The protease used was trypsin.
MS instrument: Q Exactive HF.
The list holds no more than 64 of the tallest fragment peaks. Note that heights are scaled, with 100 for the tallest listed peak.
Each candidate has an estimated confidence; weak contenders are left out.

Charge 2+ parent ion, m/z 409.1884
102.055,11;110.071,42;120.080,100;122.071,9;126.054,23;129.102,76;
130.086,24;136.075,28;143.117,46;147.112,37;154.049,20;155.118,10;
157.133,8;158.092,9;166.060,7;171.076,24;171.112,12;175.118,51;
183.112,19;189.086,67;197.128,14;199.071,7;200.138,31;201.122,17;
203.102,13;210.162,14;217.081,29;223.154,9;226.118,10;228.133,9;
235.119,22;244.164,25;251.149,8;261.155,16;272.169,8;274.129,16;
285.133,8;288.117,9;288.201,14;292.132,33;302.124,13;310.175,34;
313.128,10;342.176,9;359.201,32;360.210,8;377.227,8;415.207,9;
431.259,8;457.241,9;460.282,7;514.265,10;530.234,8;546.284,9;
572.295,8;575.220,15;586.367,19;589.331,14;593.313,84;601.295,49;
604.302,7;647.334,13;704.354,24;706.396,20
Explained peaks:
m/z 102.06: immonium E
m/z 120.08: immonium F
m/z 129.10: y1-18
m/z 130.09: y1-17
m/z 136.08: immonium Y
m/z 147.11: y1
m/z 189.09: a2
m/z 199.07: b2-18
m/z 217.08: b2
m/z 310.18: y2
m/z 457.24: y3
m/z 514.27: y4
m/z 601.30: y5
Best candidate: SESGFYK
Chance of being right: 0.99
Mods: none
Elemental formula: C37H52N8O13
Explained intensity: 35%
Bonds covered: 5 of 6
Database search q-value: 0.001
Precursor neutral mass: 816.362 Da
Residues the ladder does not order: S1-E2